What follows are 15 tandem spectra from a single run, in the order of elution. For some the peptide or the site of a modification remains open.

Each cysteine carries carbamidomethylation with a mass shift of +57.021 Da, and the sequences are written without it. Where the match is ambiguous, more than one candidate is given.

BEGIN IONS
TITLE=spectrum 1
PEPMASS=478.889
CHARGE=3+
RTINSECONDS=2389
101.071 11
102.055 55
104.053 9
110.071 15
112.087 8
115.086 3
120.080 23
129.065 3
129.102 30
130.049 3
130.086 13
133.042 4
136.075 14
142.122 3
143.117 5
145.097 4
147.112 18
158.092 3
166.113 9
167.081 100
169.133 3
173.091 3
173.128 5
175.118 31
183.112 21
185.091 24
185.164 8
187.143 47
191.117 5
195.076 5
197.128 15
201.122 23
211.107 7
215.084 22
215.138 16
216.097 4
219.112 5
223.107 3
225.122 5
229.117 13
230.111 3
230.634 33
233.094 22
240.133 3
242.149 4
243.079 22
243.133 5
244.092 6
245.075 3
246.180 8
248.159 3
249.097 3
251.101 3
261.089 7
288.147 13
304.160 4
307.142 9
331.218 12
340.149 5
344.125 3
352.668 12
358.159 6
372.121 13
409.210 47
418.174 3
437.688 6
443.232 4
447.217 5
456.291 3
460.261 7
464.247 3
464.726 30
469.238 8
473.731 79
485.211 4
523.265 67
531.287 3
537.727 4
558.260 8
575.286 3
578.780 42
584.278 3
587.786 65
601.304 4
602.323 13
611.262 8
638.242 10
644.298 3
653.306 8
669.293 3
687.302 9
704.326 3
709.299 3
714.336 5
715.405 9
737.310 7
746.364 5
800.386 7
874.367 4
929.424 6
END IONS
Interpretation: EMEVELEDERR (99%)
Formula: C57H95N17O24S
Order not fixed by the main ion series: none
Matched peaks: a1+ (102.055), imm M (104.053), imm R-NH3 (112.087), y1-NH3+ (158.092), y2++ (166.113), y1+ (175.118), internal EV-CO (201.122), internal EV-H2O (211.107), internal EL-CO (215.138), internal EL-H2O (225.122), internal EV (229.117), y3++ (230.634), a2+ (233.094), b2-H2O+ (243.079), internal EL (243.133), internal ED (245.075), b2+ (261.089), y4++ (288.147), y2+ (331.218), internal EVE-H2O (340.149), y5++ (352.668), internal EVE (358.159), b3-H2O+ (372.121), y6++ (409.210), y3-NH3+ (443.232), y3+ (460.261), y7-H2O++ (464.726), y7++ (473.731), y8++ (523.265), y4-NH3+ (558.260), y4+ (575.286), y9-H2O++ (578.780), y9++ (587.786), y10-H2O++ (644.298), y10++ (653.306), y5-NH3+ (687.302), y5+ (704.326), y6-NH3+ (800.386), y7-NH3+ (929.424)

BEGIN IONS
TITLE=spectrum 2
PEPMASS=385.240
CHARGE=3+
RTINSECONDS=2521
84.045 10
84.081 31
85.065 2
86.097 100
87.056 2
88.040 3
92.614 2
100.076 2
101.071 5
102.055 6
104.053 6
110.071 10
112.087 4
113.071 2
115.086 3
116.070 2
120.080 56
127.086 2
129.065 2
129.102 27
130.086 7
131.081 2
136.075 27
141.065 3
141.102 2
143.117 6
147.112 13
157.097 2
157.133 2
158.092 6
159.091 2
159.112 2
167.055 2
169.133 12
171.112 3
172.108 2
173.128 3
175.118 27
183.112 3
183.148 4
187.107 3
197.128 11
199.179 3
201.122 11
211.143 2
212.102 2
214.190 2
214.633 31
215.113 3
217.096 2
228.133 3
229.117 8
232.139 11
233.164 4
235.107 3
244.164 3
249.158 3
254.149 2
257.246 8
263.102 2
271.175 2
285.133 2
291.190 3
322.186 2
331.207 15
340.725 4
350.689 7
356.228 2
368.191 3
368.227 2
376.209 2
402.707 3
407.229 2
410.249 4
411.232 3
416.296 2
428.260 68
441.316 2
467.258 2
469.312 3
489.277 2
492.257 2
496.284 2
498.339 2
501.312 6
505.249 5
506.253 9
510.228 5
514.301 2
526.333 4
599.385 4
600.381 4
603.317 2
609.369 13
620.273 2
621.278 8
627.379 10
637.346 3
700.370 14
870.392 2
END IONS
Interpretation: none found

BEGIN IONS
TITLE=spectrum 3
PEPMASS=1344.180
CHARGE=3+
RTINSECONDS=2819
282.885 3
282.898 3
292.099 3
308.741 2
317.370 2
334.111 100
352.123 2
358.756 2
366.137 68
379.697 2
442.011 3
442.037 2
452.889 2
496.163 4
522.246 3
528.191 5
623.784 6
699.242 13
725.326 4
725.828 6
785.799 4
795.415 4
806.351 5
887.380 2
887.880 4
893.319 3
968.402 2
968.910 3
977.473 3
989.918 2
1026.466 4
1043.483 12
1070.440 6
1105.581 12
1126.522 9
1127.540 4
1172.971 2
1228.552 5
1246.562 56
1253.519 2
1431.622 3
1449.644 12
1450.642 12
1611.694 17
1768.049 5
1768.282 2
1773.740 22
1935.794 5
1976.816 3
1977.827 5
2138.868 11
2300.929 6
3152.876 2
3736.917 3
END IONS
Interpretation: unknown

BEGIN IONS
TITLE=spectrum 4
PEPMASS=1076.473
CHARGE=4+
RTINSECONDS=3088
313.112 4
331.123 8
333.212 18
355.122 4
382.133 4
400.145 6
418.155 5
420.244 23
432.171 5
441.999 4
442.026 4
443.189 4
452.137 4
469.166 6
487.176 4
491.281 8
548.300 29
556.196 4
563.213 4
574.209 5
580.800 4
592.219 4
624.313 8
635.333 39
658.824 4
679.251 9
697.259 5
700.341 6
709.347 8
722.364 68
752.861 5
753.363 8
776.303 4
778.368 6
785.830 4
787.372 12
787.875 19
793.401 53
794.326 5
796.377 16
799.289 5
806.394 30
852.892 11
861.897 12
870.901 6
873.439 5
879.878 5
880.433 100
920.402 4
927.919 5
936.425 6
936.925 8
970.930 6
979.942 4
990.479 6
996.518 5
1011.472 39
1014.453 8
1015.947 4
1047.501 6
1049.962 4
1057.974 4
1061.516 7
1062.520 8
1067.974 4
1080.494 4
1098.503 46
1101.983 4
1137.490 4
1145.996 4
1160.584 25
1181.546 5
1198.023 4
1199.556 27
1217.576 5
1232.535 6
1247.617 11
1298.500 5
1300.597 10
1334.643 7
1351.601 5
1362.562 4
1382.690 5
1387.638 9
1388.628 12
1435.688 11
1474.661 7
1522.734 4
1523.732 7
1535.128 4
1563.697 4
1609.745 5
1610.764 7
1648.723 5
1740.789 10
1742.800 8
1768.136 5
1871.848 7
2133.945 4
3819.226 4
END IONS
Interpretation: unassigned

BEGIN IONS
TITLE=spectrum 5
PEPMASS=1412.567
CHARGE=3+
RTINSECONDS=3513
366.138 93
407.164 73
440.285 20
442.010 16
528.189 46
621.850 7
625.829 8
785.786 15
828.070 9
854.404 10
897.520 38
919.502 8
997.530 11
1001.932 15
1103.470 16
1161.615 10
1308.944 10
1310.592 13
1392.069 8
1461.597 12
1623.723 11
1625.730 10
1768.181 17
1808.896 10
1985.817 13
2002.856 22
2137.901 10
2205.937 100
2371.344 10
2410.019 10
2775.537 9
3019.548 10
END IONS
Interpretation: unknown

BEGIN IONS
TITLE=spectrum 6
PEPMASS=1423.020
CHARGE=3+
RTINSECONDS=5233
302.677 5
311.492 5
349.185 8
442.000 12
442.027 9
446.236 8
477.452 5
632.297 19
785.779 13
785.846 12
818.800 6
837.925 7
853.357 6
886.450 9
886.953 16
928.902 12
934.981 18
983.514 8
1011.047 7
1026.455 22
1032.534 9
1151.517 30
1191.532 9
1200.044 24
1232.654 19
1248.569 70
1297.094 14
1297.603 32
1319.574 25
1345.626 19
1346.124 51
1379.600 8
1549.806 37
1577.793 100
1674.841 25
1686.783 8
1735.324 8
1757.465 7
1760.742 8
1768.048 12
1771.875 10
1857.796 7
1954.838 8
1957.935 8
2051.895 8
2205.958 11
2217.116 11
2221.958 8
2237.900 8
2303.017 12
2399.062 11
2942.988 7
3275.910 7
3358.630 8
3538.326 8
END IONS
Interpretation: no confident match

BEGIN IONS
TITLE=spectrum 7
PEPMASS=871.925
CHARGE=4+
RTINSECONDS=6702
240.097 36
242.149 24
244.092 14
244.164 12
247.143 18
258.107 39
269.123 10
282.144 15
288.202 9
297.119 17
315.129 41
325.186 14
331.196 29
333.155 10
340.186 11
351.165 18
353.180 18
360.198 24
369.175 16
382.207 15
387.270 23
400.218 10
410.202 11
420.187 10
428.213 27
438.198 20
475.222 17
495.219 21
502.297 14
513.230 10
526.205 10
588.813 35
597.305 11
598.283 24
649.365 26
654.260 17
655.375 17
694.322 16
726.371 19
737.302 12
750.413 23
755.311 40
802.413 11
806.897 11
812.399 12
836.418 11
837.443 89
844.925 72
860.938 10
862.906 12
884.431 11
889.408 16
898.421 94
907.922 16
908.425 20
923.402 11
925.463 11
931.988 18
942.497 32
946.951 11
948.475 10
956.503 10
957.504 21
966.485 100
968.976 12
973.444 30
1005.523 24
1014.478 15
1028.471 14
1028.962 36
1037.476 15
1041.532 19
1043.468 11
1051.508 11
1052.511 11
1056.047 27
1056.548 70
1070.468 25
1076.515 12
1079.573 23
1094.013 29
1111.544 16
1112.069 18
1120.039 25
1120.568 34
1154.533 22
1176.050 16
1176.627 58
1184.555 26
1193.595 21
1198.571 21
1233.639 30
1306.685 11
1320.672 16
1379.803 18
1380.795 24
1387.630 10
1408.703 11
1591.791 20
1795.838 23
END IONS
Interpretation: no reliable match

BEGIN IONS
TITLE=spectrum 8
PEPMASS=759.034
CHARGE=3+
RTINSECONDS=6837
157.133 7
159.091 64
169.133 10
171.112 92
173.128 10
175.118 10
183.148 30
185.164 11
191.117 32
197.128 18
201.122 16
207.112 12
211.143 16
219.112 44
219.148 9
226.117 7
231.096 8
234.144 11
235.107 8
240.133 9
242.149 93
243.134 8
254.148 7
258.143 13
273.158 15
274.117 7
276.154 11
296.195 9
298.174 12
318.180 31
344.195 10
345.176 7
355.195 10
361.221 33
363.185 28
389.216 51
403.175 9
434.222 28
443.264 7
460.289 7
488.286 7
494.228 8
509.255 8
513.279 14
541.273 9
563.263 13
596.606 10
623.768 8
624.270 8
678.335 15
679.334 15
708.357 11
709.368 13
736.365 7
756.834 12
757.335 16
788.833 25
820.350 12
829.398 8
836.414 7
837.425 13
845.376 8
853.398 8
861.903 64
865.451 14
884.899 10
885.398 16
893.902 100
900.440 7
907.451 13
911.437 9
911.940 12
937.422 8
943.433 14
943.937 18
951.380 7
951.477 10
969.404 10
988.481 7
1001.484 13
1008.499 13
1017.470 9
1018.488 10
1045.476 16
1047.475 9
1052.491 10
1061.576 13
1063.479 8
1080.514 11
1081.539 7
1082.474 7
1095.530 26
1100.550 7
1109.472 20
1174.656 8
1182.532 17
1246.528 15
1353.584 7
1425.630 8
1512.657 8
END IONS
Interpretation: AVAFVPISGWHGDNM[Oxidation]LEASEK as its M+1 isotope (90%)
Formula: C101H152N26O32S
Order not fixed by the main ion series: A1-V2, S8-W10, G12-D13, N14-L16, E20-K21
Matched peaks: imm W (159.091), b2+ (171.112), b3+ (242.149), y2-H2O+ (258.143), y2+ (276.154), internal PIS (298.174), internal VAF (318.180), internal FVP (344.195), y3-H2O+ (345.176), internal PISG (355.195), a4+ (361.221), y3+ (363.185), b4+ (389.216), y4+ (434.222), a5+ (460.289), b5+ (488.286), internal PISGW (541.273), y5+ (563.263), y11++ (623.768), y11++ 13C (624.270), internal PISGWH (678.335), internal PISGWH 13C (679.334), y14-CH4SO++ (756.834), y14-CH4SO++ 13C (757.335), y14++ (788.833), y15++ (845.376), y16-CH4SO++ (861.903), y16-H2O++ (884.899), y16-H2O++ 13C (885.398), y16++ (893.902), y17-CH4SO++ (911.437), y17-CH4SO++ 13C (911.940), y8+ (937.422), y17++ (943.433), y17++ 13C (943.937), y10-CH4SO+ (1045.476), y19++ (1052.491), y10+ (1109.472), y11-CH4SO+ (1182.532), y11+ (1246.528), y13-CH4SO+ (1425.630), y14-CH4SO+ (1512.657)

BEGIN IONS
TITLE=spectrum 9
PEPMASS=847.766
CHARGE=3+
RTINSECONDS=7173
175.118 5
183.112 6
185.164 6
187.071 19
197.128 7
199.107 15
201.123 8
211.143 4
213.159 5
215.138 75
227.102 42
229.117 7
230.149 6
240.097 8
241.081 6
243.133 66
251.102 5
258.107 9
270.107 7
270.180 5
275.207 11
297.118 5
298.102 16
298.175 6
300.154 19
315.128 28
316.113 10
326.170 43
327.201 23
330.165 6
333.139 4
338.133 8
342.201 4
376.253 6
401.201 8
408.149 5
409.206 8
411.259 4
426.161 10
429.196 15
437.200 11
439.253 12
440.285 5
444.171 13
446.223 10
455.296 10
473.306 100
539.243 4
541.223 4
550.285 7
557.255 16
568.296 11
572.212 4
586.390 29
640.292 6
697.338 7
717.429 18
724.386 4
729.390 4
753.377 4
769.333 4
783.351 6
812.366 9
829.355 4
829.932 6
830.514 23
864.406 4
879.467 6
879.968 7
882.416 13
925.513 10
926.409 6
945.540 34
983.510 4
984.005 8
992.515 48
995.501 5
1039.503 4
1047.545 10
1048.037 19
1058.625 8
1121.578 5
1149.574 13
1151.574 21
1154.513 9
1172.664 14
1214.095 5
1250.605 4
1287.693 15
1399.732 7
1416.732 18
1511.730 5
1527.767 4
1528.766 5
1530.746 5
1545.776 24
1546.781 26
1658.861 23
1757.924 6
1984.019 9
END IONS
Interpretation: no reliable match

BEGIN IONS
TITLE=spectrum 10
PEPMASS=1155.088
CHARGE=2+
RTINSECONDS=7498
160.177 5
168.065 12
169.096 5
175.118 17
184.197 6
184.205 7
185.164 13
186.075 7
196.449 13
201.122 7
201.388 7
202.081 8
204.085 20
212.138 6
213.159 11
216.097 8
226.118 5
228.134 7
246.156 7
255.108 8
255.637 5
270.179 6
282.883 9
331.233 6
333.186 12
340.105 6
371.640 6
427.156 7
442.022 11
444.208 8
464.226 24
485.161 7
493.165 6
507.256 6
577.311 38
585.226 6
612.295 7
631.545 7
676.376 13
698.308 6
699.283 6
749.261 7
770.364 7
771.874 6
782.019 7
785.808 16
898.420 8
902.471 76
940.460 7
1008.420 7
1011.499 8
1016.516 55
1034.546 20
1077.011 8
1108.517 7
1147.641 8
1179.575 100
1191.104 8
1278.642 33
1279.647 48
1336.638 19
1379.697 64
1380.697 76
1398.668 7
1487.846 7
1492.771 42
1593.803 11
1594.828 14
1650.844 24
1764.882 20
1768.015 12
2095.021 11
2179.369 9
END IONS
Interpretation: unidentified

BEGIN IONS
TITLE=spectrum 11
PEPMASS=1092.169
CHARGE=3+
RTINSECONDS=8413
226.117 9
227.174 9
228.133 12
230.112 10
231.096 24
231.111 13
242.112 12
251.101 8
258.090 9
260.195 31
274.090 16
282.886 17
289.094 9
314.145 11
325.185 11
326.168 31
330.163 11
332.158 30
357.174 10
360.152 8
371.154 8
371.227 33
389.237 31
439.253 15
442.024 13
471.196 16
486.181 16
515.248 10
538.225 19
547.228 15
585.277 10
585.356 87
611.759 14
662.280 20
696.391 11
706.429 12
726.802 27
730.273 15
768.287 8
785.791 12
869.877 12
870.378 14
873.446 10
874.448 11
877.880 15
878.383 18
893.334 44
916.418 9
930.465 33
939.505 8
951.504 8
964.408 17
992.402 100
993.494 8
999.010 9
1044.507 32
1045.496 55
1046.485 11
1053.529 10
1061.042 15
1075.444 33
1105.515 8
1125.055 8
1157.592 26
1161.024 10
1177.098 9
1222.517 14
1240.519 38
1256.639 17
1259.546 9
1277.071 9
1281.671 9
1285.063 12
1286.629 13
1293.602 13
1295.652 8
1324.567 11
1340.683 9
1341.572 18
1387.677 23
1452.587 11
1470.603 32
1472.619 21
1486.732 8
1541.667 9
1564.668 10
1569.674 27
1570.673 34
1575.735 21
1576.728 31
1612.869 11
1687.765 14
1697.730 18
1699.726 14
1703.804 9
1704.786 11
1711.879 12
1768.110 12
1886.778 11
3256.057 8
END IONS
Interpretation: no reliable match

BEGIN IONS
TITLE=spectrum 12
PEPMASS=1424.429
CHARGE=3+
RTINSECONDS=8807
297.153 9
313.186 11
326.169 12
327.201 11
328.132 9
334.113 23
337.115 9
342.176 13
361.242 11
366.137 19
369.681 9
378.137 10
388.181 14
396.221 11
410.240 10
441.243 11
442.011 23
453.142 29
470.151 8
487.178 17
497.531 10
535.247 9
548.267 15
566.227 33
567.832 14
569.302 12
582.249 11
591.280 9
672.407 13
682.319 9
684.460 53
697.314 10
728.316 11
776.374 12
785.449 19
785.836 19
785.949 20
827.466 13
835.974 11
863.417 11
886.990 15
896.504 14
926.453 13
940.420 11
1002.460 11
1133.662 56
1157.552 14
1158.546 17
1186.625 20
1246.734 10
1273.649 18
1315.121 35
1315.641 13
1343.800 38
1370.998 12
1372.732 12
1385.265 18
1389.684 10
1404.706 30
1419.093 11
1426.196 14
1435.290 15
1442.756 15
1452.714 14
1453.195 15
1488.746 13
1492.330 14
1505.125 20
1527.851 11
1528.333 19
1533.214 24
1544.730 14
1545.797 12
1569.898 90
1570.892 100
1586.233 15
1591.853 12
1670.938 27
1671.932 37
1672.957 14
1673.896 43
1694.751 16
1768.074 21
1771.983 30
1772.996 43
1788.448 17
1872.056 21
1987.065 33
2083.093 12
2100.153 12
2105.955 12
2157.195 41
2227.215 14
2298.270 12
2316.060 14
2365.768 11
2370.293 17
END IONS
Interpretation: unknown

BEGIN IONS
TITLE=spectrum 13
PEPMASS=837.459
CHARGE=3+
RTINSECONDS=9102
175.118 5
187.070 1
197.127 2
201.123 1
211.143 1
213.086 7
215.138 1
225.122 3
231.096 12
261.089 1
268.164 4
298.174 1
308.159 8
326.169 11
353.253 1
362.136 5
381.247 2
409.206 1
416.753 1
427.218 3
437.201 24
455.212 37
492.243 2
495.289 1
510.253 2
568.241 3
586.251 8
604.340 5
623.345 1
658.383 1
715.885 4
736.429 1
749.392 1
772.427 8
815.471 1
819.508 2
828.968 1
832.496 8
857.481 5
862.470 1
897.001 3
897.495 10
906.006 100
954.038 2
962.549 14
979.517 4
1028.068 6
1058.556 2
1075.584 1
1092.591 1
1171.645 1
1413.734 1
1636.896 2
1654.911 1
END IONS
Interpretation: unknown

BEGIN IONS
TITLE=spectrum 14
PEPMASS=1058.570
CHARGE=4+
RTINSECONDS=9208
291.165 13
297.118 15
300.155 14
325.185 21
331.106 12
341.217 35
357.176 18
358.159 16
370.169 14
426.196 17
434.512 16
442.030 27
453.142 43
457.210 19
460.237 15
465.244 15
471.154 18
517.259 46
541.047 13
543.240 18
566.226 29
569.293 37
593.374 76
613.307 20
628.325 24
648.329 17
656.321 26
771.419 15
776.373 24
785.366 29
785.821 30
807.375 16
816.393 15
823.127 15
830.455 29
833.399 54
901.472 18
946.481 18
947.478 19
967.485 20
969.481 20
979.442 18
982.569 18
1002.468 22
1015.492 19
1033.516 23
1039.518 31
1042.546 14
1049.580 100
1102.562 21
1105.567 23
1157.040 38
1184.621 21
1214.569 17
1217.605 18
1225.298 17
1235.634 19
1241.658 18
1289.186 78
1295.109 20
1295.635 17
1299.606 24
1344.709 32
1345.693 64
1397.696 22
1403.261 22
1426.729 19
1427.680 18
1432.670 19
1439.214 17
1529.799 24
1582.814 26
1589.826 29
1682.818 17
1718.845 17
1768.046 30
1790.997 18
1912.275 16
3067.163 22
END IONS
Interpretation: unassigned

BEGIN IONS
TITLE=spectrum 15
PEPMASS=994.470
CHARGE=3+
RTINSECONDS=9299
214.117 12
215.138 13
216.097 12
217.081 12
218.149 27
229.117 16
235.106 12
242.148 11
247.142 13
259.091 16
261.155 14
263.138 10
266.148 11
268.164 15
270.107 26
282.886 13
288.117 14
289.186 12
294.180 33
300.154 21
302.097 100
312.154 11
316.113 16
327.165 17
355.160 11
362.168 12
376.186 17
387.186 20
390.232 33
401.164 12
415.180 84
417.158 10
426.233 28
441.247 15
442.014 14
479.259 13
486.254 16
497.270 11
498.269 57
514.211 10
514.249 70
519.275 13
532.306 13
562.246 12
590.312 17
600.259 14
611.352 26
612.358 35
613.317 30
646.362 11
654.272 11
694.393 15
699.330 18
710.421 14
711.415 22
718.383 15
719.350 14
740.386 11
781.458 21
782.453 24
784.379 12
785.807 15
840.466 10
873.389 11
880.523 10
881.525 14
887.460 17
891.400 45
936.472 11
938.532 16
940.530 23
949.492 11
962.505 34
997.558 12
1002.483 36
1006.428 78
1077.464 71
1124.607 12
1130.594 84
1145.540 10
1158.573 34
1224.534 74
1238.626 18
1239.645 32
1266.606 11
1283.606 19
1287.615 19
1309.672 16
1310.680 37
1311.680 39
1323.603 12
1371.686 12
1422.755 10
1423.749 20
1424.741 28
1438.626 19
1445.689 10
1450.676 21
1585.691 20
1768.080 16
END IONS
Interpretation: DADLVVNGEALDALFDVFADGDEAETAAK (99%)
Formula: C129H197N31O50
Order not fixed by the main ion series: D1-D3, N7-G8, E9-A13, G21-D22, A28-K29
Matched peaks: y2+ (218.149), y3+ (289.186), internal ADL (300.154), b3+ (302.097), internal DEA (316.113), internal FDV (362.168), internal LFD (376.186), a4+ (387.186), y4+ (390.232), b4+ (415.180), a5+ (486.254), b5+ (514.249), y5+ (519.275), y6+ (590.312), b6+ (613.317), y7+ (719.350), b8+ (784.379), y9-H2O+ (873.389), y9+ (891.400), y10+ (1006.428), y11+ (1077.464), y12+ (1224.534), b13+ (1283.606), y13+ (1323.603), y14+ (1438.626), y15+ (1585.691)

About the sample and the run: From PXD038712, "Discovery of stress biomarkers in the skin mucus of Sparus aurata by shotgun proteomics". Sampled organism(s): Sparus aurata. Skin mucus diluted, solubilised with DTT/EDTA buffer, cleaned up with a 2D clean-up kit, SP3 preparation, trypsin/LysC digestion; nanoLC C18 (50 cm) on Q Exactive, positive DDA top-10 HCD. Experimental condition: material: skin mucus; treatment: hypoxia. Protease for the digest: trypsin. Measured on Q Exactive.